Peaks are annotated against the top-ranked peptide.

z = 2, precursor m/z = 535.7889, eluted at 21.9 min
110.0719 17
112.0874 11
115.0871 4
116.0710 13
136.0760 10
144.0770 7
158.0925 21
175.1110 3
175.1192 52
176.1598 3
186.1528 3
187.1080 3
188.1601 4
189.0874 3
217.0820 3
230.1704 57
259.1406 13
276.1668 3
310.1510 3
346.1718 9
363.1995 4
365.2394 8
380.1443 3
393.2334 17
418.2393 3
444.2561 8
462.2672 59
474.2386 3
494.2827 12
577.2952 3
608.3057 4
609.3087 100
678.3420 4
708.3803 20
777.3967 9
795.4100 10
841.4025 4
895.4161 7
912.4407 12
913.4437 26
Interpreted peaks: {"R-NH3 immonium": 112.0874, "Y immonium": 136.0760, "y1-NH3": 158.0925, "y1": 175.1192, "internal VS": 187.1080, "internal ST": 189.0874, "internal TD": 217.0820, "intact tag": 230.1704, "y2-NH3": 259.1406, "y2": 276.1668, "y3-NH3": 346.1718, "y3": 363.1995, "a1": 365.2394, "b1": 393.2334, "y4-H2O": 444.2561, "y4": 462.2672, "b2": 494.2827, "y5": 577.2952, "b3": 609.3087, "y6": 678.3420, "b4": 708.3803, "b5-H2O": 777.3967, "b5": 795.4100}
Match: [+229.1629]-YTDVSTR - 99%
Mods: a TMT 6/10/11-plex tag on the N-terminus
Chemical formula: C43[13C]4H76N11[15N]O16
Precursor error: +2.4 ppm
Bonds covered: 6 of 6
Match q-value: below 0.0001
Protein match: Thioredoxin-related transmembrane protein 2 (Tmx2, Q9D710)
Taxon: Mus musculus
Precursor neutral mass: 1069.563 Da

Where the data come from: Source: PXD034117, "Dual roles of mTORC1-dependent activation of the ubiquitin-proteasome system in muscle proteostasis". Taxonomy: Mus musculus. Sample conditions: material: skeletal muscle. The protein sample was treated with trypsin for digestion. These spectra were measured on Q Exactive HF.